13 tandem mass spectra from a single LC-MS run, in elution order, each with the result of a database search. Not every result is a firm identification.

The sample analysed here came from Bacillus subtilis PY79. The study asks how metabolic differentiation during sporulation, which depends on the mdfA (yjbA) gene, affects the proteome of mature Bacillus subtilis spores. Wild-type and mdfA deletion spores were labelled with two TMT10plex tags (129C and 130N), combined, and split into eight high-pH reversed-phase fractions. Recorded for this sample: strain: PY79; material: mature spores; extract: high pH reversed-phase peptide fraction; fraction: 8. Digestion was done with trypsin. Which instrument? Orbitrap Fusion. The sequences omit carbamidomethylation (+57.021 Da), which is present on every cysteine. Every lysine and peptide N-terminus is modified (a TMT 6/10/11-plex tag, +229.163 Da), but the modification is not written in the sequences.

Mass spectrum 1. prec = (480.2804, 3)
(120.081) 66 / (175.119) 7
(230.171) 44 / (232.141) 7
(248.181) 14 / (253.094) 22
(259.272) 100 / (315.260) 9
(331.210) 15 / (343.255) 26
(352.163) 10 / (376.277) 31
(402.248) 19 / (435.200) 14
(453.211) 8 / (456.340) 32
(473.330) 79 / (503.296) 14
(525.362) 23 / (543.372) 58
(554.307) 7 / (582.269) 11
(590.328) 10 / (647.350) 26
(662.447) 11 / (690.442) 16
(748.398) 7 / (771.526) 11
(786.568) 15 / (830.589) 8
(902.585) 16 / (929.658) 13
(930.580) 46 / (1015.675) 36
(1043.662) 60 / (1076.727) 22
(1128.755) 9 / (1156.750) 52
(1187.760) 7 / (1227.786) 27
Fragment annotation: y(1) 175.119, y(2) 232.141, y(3) 331.210, y(4) 402.248, y(5) 503.296, y(6) 590.328, y(7) 647.350, y(8) 748.398, b(1) 343.255, b(2) 456.340, b(3) 543.372, b(4) 690.442, b(3)-H2O 525.362, a(1) 315.260, a(4) 662.447, imm. F 120.081, cleaved tag 230.171
Putative IDs:
1. LISFTGSTAVGR via the M+1 peak: very high
Backbone bonds with an ion: 11 of 11; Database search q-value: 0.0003; Order not fixed by the main ion series: none

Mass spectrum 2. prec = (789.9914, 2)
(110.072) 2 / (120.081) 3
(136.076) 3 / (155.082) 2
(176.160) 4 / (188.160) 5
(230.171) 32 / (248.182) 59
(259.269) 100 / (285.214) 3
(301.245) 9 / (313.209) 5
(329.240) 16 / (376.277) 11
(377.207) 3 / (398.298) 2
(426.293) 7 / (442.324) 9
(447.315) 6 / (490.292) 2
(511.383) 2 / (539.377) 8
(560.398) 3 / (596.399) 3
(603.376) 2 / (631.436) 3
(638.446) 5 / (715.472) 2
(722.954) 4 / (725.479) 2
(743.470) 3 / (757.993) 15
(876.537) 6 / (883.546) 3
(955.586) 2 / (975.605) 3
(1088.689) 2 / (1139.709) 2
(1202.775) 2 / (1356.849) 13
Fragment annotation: y(1) 376.277, y(2) 447.315, y(3) 560.398, y(4) 631.436, y(7) 876.537, y(8) 975.605, y(9) 1088.689, b(1) 377.207, b(2) 490.292, b(3) 603.376, b(2)-CH4SO 426.293, b(3)-CH4SO 539.377, b(4)-CH4SO 638.446, b(5)-CH4SO 725.479, b(7)-CH4SO 883.546, cleaved tag 230.171
Putative IDs:
1. M[+15.9949]LLVSGTALAK via the M+1 peak: high
Backbone bonds with an ion: 8 of 10; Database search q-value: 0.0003; Order not fixed by the main ion series: S5-T7

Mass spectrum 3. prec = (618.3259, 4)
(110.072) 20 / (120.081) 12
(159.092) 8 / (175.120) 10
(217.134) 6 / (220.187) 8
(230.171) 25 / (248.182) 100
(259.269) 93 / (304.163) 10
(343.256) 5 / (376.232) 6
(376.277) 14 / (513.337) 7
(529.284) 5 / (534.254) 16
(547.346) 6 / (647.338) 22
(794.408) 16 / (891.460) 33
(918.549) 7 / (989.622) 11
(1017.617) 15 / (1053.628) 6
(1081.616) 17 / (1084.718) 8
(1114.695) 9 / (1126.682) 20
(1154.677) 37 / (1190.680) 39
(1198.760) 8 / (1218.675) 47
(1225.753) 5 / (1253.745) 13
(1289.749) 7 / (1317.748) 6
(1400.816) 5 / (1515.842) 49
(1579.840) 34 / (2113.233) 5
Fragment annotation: y(1) 175.120, y(2) 304.163, y(4) 534.254, y(5) 647.338, y(6) 794.408, y(7) 891.460, imm. H 110.072, imm. F 120.081, cleaved tag 230.171
Putative IDs:
1. ARAFGM[+15.9949]TVHVFDPFLTEER via the M+2 peak: high
Backbone bonds with an ion: 6 of 18; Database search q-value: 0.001; Order not fixed by the main ion series: A1-D12, T16-E17

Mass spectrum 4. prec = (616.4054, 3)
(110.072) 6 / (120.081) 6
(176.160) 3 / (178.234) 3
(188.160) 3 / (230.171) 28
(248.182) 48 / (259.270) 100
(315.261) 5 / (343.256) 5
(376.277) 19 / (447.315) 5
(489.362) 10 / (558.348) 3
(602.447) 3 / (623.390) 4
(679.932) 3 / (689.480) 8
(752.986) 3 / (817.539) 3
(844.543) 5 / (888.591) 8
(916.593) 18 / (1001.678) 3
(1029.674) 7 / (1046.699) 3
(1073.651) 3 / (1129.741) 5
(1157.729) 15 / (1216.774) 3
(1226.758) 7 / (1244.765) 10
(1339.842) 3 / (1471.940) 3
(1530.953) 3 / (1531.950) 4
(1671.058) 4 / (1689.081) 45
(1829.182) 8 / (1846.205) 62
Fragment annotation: y(1) 376.277, y(2) 489.362, y(3) 602.447, y(4) 689.480, y(5) 817.539, b(1) 343.256, b(4) 916.593, b(5) 1029.674, b(6) 1157.729, b(7) 1244.765, b(7)-H2O 1226.758, b(8)-H2O 1339.842, a(1) 315.261, a(4) 888.591, a(5) 1001.678, a(6) 1129.741, a(7) 1216.774, prec 1846.205, cleaved tag 230.171
Putative IDs:
1. IKSELQSLLK via the M+1 peak: very high
Backbone bonds with an ion: 7 of 9; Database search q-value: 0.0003; Order not fixed by the main ion series: K2-E4

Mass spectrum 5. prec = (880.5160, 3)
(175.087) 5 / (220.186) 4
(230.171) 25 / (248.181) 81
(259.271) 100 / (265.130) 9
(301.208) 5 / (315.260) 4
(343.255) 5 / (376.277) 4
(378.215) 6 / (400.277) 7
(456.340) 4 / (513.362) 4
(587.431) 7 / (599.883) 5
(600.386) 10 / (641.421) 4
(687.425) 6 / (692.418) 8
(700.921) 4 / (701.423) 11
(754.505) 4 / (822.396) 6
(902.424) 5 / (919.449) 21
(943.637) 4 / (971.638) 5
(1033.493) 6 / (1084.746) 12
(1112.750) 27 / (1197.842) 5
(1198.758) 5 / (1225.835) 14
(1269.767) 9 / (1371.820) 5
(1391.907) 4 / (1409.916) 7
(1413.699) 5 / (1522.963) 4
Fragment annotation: y(7) 822.396, y(8) 919.449, y(9) 1033.493, y(13) 1413.699, b(1) 343.255, b(2) 456.340, b(6) 1112.750, b(7) 1225.835, b(9) 1409.916, y(8)-NH3 902.424, b(9)-H2O 1391.907, a(1) 315.260, a(6) 1084.746, a(7) 1197.842, cleaved tag 230.171
Putative IDs:
1. ILLKGELPSPVNPPSGCVFR via the M+1 peak: high
Backbone bonds with an ion: 8 of 19; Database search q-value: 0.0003; Order not fixed by the main ion series: L3-E6, P8-S9, P10-V11, P14-R20

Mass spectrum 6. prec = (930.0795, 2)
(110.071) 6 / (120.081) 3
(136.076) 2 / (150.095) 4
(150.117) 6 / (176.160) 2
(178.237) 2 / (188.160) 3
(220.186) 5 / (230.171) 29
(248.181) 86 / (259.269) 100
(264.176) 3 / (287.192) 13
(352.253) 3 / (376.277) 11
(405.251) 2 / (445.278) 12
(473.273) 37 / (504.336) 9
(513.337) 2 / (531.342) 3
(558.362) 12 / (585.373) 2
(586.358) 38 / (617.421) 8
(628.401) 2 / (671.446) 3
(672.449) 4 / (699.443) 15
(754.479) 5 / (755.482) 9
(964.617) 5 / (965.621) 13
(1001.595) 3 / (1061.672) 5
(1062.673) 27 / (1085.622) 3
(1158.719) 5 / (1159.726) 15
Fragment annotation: y(1) 376.277, y(2) 504.336, y(3) 617.421, y(4) 754.479, y(6) 964.617, y(7) 1061.672, y(7)²⁺ 531.342, y(8) 1158.719, b(1) 287.192, b(2) 473.273, b(3) 586.358, b(4) 699.443, a(2) 445.278, a(3) 558.362, a(4) 671.446, internal-IPPP 405.251, imm. H 110.071, cleaved tag 230.171, a(4) isotope 672.449, y(4) isotope 755.482, y(6) isotope 965.621, y(7) isotope 1062.673, y(8) isotope 1159.726
Putative IDs:
1. GWLIPPPLHLQK via the M+2 peak: very high
Backbone bonds with an ion: 10 of 11; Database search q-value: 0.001; Order not fixed by the main ion series: P7-L8

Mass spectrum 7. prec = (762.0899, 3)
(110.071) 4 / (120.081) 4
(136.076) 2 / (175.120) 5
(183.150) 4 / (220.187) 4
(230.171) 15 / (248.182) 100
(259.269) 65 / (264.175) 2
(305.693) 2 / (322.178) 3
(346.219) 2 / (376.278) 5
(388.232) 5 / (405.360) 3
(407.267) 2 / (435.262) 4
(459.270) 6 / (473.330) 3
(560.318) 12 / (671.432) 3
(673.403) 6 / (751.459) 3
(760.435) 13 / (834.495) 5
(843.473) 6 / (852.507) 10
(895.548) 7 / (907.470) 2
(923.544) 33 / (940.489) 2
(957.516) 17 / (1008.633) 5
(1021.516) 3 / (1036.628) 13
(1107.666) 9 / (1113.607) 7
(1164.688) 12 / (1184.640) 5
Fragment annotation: y(1) 175.120, y(4) 388.232, y(5) 459.270, y(6) 560.318, y(7) 673.403, y(8) 760.435, y(9) 907.470, y(10) 1021.516, b(5) 751.459, b(6) 852.507, b(7) 923.544, b(8) 1036.628, b(9) 1107.666, b(10) 1164.688, y(9)-CH4SO 843.473, y(10)-CH4SO 957.516, y(12)-CH4SO 1113.607, y(13)-CH4SO 1184.640, b(6)-H2O 834.495, a(7) 895.548, a(8) 1008.633, cleaved tag 230.171
Putative IDs:
1. Q[-17.0265]LPISTAIAGVNM[+15.9949]SLTAGGVR: moderate

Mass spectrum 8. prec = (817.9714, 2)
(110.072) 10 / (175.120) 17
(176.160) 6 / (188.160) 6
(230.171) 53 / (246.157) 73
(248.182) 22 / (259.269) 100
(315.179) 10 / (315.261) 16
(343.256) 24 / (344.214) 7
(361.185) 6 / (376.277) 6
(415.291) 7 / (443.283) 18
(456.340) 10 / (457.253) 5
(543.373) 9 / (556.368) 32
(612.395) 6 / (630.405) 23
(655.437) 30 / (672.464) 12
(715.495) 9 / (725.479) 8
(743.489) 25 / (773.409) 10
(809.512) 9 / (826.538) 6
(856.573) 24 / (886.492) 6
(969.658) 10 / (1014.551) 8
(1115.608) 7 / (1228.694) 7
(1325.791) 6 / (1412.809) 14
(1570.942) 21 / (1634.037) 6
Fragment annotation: y(1) 175.120, y(2) 246.157, y(3) 361.185, b(1) 343.256, b(2) 456.340, b(3) 543.373, b(4) 630.405, b(5) 743.489, b(6) 856.573, b(7) 969.658, y(11)-CH4SO 1115.608, y(12)-CH4SO 1228.694, b(4)-H2O 612.395, b(5)-H2O 725.479, b(11)-CH4SO 1325.791, a(1) 315.261, a(5) 715.495, cleaved tag 230.171
Putative IDs:
1. LLSSIILGTM[+15.9949]N[+0.9840]AR: high
Precursor mass error: +0.4 ppm; Backbone bonds with an ion: 10 of 12; Order not fixed by the main ion series: G8-M10

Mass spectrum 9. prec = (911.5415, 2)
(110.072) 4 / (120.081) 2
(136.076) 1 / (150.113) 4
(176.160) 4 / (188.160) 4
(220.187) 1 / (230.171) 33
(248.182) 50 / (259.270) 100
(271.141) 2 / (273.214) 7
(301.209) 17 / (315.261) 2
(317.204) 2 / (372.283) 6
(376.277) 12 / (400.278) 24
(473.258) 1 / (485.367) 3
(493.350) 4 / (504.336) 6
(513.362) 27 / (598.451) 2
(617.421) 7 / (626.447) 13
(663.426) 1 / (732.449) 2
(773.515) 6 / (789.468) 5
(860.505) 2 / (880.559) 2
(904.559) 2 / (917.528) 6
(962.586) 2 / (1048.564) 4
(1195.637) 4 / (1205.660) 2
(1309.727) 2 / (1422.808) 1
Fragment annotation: y(1) 376.277, y(2) 504.336, y(3) 617.421, y(4) 732.449, y(5) 789.468, y(6) 860.505, y(7) 917.528, y(8) 1048.564, y(9) 1195.637, b(1) 301.209, b(2) 400.278, b(3) 513.362, b(4) 626.447, b(5) 773.515, b(6) 904.559, a(1) 273.214, a(2) 372.283, a(3) 485.367, a(4) 598.451, imm. F 120.081, cleaved tag 230.171
Putative IDs:
1. AVLIFMGAGDIQK via the M+1 peak: very high
Backbone bonds with an ion: 12 of 12; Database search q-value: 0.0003; Order not fixed by the main ion series: none

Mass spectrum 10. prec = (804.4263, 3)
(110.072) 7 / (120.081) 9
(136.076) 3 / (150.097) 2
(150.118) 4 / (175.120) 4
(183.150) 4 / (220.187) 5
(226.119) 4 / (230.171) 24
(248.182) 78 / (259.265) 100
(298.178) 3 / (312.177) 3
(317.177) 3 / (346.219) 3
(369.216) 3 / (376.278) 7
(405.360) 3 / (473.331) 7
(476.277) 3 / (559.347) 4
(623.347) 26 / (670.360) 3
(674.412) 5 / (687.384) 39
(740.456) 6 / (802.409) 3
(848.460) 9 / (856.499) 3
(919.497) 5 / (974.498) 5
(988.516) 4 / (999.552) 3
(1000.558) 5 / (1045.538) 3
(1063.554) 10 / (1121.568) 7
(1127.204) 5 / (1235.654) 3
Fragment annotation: y(1) 175.120, y(6) 687.384, y(7) 802.409, y(9) 974.498, y(10) 1121.568, b(2) 476.277, b(3) 623.347, b(5) 848.460, b(6) 919.497, b(8) 1063.554, y(6)-NH3 670.360, b(3)-CH4SO 559.347, b(7)-H2O 988.516, b(8)-CH4SO 999.552, b(8)-H2O 1045.538, imm. F 120.081, cleaved tag 230.171, b(8)-CH4SO isotope 1000.558
Putative IDs:
1. M[+15.9949]VFPQASGILFTADPITSNR via the M+1 peak: very high
Backbone bonds with an ion: 10 of 19; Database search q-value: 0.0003; Order not fixed by the main ion series: M1-V2, P4-Q5, S7-G8, T12-A13, P15-N19

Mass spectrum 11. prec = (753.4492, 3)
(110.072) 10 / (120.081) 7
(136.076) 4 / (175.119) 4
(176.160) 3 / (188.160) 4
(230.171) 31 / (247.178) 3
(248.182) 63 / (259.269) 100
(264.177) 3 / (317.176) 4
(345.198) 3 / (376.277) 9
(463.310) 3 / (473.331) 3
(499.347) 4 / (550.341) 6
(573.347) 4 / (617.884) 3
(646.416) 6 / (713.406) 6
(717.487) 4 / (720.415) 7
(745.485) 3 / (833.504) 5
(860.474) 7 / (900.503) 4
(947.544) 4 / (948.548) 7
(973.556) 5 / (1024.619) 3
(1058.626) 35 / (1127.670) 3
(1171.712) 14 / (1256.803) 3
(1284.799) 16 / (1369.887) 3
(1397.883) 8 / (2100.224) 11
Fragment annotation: y(1) 376.277, y(2) 463.310, y(3) 550.341, y(4) 713.406, y(5) 860.474, y(6) 973.556, b(1) 345.198, b(5) 1058.626, b(6) 1171.712, b(7) 1284.799, b(8) 1397.883, a(7) 1256.803, a(8) 1369.887, imm. F 120.081, imm. Y 136.076, cleaved tag 230.171
Putative IDs:
1. DQLKDLLLFYSSK via the M+1 peak: very high
Backbone bonds with an ion: 9 of 12; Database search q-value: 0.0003; Order not fixed by the main ion series: Q2-D5

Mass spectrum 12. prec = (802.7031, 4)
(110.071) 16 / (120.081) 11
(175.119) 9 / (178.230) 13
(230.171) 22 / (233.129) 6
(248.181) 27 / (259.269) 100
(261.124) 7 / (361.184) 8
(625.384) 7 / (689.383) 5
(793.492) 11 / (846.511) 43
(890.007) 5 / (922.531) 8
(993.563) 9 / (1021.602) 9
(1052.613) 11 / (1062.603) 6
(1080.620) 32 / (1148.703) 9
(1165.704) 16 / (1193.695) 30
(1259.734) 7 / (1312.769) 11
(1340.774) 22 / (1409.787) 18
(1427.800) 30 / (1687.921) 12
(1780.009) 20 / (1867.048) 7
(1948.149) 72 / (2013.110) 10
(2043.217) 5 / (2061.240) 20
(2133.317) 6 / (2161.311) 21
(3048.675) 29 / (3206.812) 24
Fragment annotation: y(1) 175.119, y(4) 793.492, y(5) 922.531, y(7) 1148.703, y(12)²⁺ 890.007, y(14) 2013.110, b(4) 846.511, b(6) 1080.620, b(7) 1193.695, b(8) 1340.774, b(9) 1427.800, b(11) 1687.921, y(8)-NH3 1259.734, b(6)-H2O 1062.603, b(9)-H2O 1409.787, a(6) 1052.613, a(7) 1165.704, a(8) 1312.769, imm. F 120.081, cleaved tag 230.171
Putative IDs:
1. GKSDFSLFSPYLEQLIEFNKR via the M+2 peak: very high
Backbone bonds with an ion: 10 of 20; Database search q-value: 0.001; Order not fixed by the main ion series: G1-D4, F5-S6, P10-Y11, L12-Q14, F18-K20

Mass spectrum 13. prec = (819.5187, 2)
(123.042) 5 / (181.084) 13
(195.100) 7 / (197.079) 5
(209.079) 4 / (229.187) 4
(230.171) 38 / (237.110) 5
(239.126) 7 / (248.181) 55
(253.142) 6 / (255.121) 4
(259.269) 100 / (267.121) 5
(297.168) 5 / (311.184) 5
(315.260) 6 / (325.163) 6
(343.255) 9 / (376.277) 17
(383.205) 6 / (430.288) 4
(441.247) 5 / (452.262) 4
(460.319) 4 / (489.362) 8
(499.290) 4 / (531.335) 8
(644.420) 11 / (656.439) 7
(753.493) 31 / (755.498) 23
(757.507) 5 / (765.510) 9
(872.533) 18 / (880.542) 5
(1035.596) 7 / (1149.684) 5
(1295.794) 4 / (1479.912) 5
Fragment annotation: y(1) 376.277, y(2) 489.362, y(4) 765.510, y(5) 880.542, b(1) 343.255, b(2) 430.288, b(3) 531.335, b(4) 644.420, b(5) 757.507, b(6) 872.533, b(7) 1035.596, a(1) 315.260, cleaved tag 230.171
Putative IDs:
1. LSTLIDYLLK via the M+1 peak: very high
Backbone bonds with an ion: 9 of 9; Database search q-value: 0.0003; Order not fixed by the main ion series: none